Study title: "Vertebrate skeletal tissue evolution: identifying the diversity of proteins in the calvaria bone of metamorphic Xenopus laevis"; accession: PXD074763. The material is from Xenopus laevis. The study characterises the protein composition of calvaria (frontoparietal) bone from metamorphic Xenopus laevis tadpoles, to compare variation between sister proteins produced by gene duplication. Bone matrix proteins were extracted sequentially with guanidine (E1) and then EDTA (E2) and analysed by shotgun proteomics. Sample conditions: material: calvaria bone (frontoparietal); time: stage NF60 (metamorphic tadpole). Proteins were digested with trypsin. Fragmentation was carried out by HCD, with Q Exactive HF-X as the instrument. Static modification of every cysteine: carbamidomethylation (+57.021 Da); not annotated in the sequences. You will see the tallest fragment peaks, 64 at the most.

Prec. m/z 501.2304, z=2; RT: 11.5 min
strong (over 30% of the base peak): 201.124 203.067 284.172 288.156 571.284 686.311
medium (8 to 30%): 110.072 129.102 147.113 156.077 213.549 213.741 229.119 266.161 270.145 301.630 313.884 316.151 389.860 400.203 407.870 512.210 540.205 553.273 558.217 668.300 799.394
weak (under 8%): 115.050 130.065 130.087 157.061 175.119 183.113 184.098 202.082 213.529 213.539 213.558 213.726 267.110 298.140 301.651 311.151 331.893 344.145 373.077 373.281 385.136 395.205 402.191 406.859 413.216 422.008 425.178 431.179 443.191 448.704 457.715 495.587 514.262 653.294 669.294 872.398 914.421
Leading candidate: SN(+0.98)LDGTEHK
ID confidence: 99%
Mods: deamidation on N2; Calculated mass: 1000.4462 Da; Mass error: +0.1 ppm; Explained intensity: 68%; Cleavages seen: 8 of 8; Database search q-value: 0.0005
Annotated peaks: {"110.072": "H immonium", "129.102": "y1-H2O+", "130.087": "y1-NH3+", "147.113": "y1+", "201.124": "internal N(+0.98)L-CO", "203.067": "b2+", "229.119": "internal N(+0.98)L", "266.161": "y2-H2O+", "267.110": "internal EH", "284.172": "y2+", "288.156": "a3+", "298.140": "b3-H2O+", "316.151": "b3+", "344.145": "internal N(+0.98)LD", "395.205": "y3-H2O+", "400.203": "y7++", "413.216": "y3+", "425.178": "internal GTEH", "431.179": "b4+", "457.715": "y8++", "514.262": "y4+", "553.273": "y5-H2O+", "571.284": "y5+", "668.300": "y6-H2O+", "686.311": "y6+", "799.394": "y7+", "914.421": "y8+"}